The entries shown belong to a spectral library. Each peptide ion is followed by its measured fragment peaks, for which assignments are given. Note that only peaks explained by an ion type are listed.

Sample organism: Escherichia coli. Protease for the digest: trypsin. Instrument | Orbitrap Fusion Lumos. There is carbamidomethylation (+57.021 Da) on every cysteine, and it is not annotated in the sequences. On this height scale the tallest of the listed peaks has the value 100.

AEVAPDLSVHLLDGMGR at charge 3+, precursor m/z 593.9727
{173.092, 48.7%} (a_2)
{175.119, 10.0%} (y_1)
{201.087, 82.7%} (b_2)
{284.124, 6.1%} (int. APD)
{300.155, 42.2%} (b_3)
{326.171, 16.3%} (int. PDL)
{364.235, 8.2%} (int. HLL)
{371.193, 5.8%} (b_4)
{397.208, 4.8%} (int. EVAP)
{413.203, 9.9%} (int. PDLS)
{420.202, 41.2%} (y_4)
{449.731, 13.8%} (y_8++)
{535.230, 19.8%} (y_5)
{542.782, 8.1%} (y_10++)
{599.325, 30.2%} (y_11++)
{648.314, 27.8%} (y_6)
{649.325, 9.3%} (int. PDLSVH)
{656.837, 15.9%} (y_12++)
{696.359, 5.7%} (b_7)
{705.364, 100.0%} (y_13++)
{731.878, 7.5%} (y_14-H2O++)
{740.883, 42.2%} (y_14++)
{761.396, 31.1%} (y_7)
{790.416, 10.0%} (y_15++)
{898.455, 62.5%} (y_8)
{997.524, 18.8%} (y_9)
{1084.556, 25.4%} (y_10)
{1312.667, 7.1%} (y_12)
{1409.720, 4.4%} (y_13)
Probability: 0.99

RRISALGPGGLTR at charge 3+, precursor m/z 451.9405
{127.087, 13.6%} (int. GP-CO)
{143.118, 22.4%} (int. LG-CO)
{155.081, 9.4%} (int. GP)
{157.108, 12.3%} (b_2++)
{158.092, 13.0%} (y_1-NH3)
{171.113, 10.7%} (int. LG)
{175.119, 53.3%} (y_1)
{201.123, 4.7%} (int. IS)
{212.103, 7.2%} (int. GPG)
{257.166, 8.2%} (b_4++)
{259.140, 10.9%} (y_2-NH3)
{269.125, 3.8%} (int. GPGG)
{276.166, 6.3%} (y_2)
{284.172, 4.8%} (b_5-NH3++)
{292.685, 19.2%} (b_5++)
{300.677, 83.1%} (y_6++)
{329.188, 19.2%} (y_7++)
{340.713, 4.3%} (b_6-NH3++)
{349.227, 17.4%} (b_6++)
{377.738, 24.4%} (b_7++)
{389.251, 4.8%} (y_3)
{445.937, 26.2%} (p-H2O+++)
{446.271, 38.3%} (y_4)
{454.774, 10.1%} (b_9++)
{483.285, 50.5%} (b_10++)
{496.299, 8.5%} (b_4-NH3)
{503.293, 100.0%} (y_5)
{539.828, 31.4%} (b_11++)
{567.336, 57.4%} (b_5-NH3)
{581.346, 6.5%} (b_12-H2O++)
{583.320, 4.5%} (y_6-NH3)
{584.362, 5.0%} (b_5)
{590.352, 15.8%} (b_12++)
{599.357, 19.9%} (y_12++)
{600.346, 51.2%} (y_6)
{657.367, 71.5%} (y_7)
{680.420, 18.6%} (b_6-NH3)
{737.441, 38.6%} (b_7-NH3)
{754.467, 5.6%} (b_7)
{770.451, 15.1%} (y_8)
{841.490, 3.9%} (y_9)
{928.520, 4.0%} (y_10)
{1041.604, 6.0%} (y_11)
Probability: 0.99

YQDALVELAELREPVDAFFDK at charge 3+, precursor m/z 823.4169
{185.128, 9.9%} (int. AL)
{185.165, 12.7%} (int. LV-CO)
{187.071, 23.6%} (int. DA)
{201.123, 15.3%} (int. VE-CO)
{213.160, 8.2%} (int. LV)
{229.118, 21.5%} (int. VE)
{244.093, 24.7%} (int. QD)
{244.129, 11.6%} (y_2-H2O)
{262.140, 82.6%} (y_2)
{275.103, 46.3%} (b_2-NH3)
{292.129, 98.0%} (b_2)
{300.155, 59.5%} (int. DAL)
{315.130, 25.9%} (int. QDA)
{342.202, 21.5%} (int. LVE)
{383.193, 19.1%} (int. PVDA)
{390.130, 21.1%} (b_3-NH3)
{399.224, 17.6%} (int. DALV)
{407.156, 90.2%} (b_3)
{409.209, 79.3%} (y_3)
{410.172, 8.0%} (int. FFD)
{413.240, 10.7%} (int. ALVE)
{428.214, 9.4%} (int. QDAL)
{450.198, 7.6%} (a_4)
{461.166, 15.4%} (b_4-NH3)
{478.193, 26.3%} (b_4)
{556.277, 35.4%} (y_4)
{627.314, 70.8%} (y_5)
{668.848, 16.1%} (y_11++)
{742.340, 21.7%} (y_6)
{768.889, 23.7%} (y_13++)
{825.431, 26.0%} (y_14++)
{825.932, 29.1%} (y_14++ iso1)
{880.947, 8.6%} (y_15-H2O++)
{881.448, 10.6%} (y_15-H2O++ iso1)
{889.952, 71.1%} (y_15++)
{938.462, 22.1%} (y_8)
{939.485, 75.0%} (y_16++)
{939.986, 100.0%} (y_16++ iso1)
{996.027, 40.4%} (y_17++)
{996.529, 54.8%} (y_17++ iso1)
{1031.547, 27.7%} (y_18++)
{1032.048, 45.5%} (y_18++ iso1)
{1067.504, 7.2%} (y_9)
{1068.509, 7.4%} (y_9 iso1)
{1089.058, 93.5%} (y_19++)
{1144.574, 20.9%} (y_20-NH3++)
{1336.689, 18.2%} (y_11)
{1465.729, 15.5%} (y_12)
{1536.768, 21.9%} (y_13)
{1537.771, 27.6%} (y_13 iso1)
{1649.851, 15.7%} (y_14)
{1778.898, 14.2%} (y_15)
{1779.899, 17.6%} (y_15 iso1)
Probability: 0.99

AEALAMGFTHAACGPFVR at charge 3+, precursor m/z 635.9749
{155.082, 16.5%} (int. GP)
{157.134, 19.5%} (int. AL-CO)
{173.092, 61.5%} (a_2)
{175.119, 20.0%} (y_1)
{185.128, 16.4%} (int. AL)
{201.087, 100.0%} (b_2)
{209.103, 6.1%} (int. HA)
{239.114, 9.0%} (int. TH)
{256.166, 16.0%} (int. ALA)
{260.106, 6.4%} (int. AMG)
{272.124, 86.6%} (b_3)
{296.161, 5.5%} (int. EAL-H2O)
{306.146, 3.4%} (int. GFT)
{314.171, 4.6%} (int. EAL)
{357.213, 10.3%} (a_4)
{367.198, 5.9%} (b_4-H2O)
{385.209, 12.7%} (b_4)
{428.250, 3.5%} (a_5)
{437.185, 3.5%} (int. MGFT)
{443.204, 3.5%} (int. GFTH)
{456.245, 6.3%} (b_5)
{507.750, 39.2%} (y_9++)
{518.309, 7.6%} (y_4)
{549.268, 3.4%} (y_10-H2O++)
{558.275, 16.7%} (y_10++)
{558.301, 5.1%} (y_5-NH3)
{575.330, 20.9%} (y_5)
{631.809, 9.7%} (y_11++)
{660.320, 57.5%} (y_12++)
{716.835, 3.5%} (y_13-H2O++)
{725.840, 59.9%} (y_13++)
{735.361, 30.1%} (y_6)
{752.352, 6.0%} (y_14-H2O++)
{761.358, 99.3%} (y_14++)
{806.398, 70.1%} (y_7)
{817.901, 26.7%} (y_15++)
{818.402, 31.9%} (y_15++ iso1)
{853.420, 39.1%} (y_16++)
{877.434, 90.4%} (y_8)
{1014.495, 50.9%} (y_9)
{1115.540, 29.4%} (y_10)
{1262.609, 6.7%} (y_11)
{1319.628, 17.4%} (y_12)
{1450.669, 4.5%} (y_13)
Probability: 0.99

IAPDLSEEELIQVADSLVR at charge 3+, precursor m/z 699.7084
{157.134, 12.0%} (a_2)
{175.119, 22.4%} (y_1)
{185.128, 17.7%} (b_2)
{200.139, 10.9%} (int. QV-CO)
{213.087, 11.0%} (int. PD)
{228.134, 9.0%} (int. QV)
{242.150, 9.9%} (int. IQ)
{274.187, 9.8%} (y_2)
{326.171, 11.2%} (int. PDL)
{435.246, 16.8%} (y_8-H2O++)
{474.304, 48.0%} (y_4)
{542.245, 10.5%} (int. PDLSE)
{589.331, 34.0%} (y_5)
{660.367, 100.0%} (y_6)
{671.287, 11.8%} (int. PDLSEE)
{759.435, 81.2%} (y_7)
{869.481, 9.4%} (y_8-H2O)
{870.473, 14.1%} (y_8-NH3)
{887.494, 81.8%} (y_8)
{984.450, 46.7%} (b_9)
{1000.578, 23.8%} (y_9)
{1097.535, 28.1%} (b_10)
Probability: 0.99